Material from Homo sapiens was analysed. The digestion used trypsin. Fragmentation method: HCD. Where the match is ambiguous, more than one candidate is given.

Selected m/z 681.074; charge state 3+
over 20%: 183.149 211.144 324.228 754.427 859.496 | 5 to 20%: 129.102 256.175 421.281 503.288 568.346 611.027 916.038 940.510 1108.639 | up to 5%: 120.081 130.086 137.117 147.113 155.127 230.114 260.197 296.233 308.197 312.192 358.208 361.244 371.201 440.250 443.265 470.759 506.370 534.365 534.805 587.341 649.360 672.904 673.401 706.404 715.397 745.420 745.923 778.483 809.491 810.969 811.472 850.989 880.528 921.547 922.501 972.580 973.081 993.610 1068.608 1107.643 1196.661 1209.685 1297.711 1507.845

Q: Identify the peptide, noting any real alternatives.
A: PLLPIPITQKPQGAPETLK (0.99)

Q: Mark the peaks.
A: y1-H2O+ = 129.102, y1-NH3+ = 130.086, y1+ = 147.113, a2+ = 183.149, b2+ = 211.144, internal-TQ = 230.114, y2+ = 260.197, a3+ = 296.233, internal-PIP = 308.197, internal-PIT = 312.192, b3+ = 324.228, internal-TQK = 358.208, y3+ = 361.244, b4+ = 421.281, internal-PITQ = 440.250, y9++ = 470.759, a5+ = 506.370, b5+ = 534.365, y10++ = 534.805, internal-PITQK = 568.346, y5+ = 587.341, y17+++ = 611.027, y12++ = 649.360, y7+ = 715.397, y14-H2O++ = 745.420, y14-H2O++ iso1 = 745.923, y14++ = 754.427, y15++ = 810.969, y15++ iso1 = 811.472, y16-NH3++ = 850.989, y16++ = 859.496, y17++ = 916.038, y9-H2O+ = 922.501, y9+ = 940.510, y18++ = 972.580, y18++ iso1 = 973.081, y10+ = 1068.608, y11+ = 1196.661, y12+ = 1297.711, y14+ = 1507.845